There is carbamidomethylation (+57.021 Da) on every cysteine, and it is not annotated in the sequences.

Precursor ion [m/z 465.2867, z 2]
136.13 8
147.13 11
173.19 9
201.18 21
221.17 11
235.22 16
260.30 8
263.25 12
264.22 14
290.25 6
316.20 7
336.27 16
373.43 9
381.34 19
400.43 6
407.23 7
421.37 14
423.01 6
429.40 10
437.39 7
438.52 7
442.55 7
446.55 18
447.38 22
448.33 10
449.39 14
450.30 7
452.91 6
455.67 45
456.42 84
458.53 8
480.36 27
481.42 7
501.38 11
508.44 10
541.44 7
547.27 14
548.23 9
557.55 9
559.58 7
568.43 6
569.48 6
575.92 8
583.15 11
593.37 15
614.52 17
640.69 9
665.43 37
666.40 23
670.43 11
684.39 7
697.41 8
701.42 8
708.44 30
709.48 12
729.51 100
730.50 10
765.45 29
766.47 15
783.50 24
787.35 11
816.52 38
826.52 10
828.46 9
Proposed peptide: LSDLQLIK
Confidence: confident, 99%
Calculated mass: 928.5593 Da
Share of listed intensity explained: 40%
Precursor neutral mass: 928.559 Da
Residues whose order the peaks leave open: none
Matched peaks:
729.51,y6+
456.42,precursor-H2O++
816.52,y7+
765.45,b7-H2O+
783.50,b7+
201.18,b2+
614.52,y5+
147.13,y1+
501.38,y4+
670.43,b6+
429.40,b4+
730.50,y6+ 13C
373.43,y3+
173.19,a2+
260.30,y2+
316.20,b3+

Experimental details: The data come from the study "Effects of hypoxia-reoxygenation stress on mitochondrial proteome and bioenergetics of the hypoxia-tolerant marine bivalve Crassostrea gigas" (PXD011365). Species of origin: Magallana gigas. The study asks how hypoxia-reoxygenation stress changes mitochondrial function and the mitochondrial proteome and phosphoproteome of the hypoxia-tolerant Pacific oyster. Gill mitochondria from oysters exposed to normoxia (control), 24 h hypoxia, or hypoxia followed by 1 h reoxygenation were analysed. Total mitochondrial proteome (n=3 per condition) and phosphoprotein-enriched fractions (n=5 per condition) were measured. Conditions of this sample: material: gill mitochondria; extract: phosphoprotein-enriched mitochondrial proteins. Digestion protease: trypsin. Expect fragment mass errors of up to 0.5 m/z.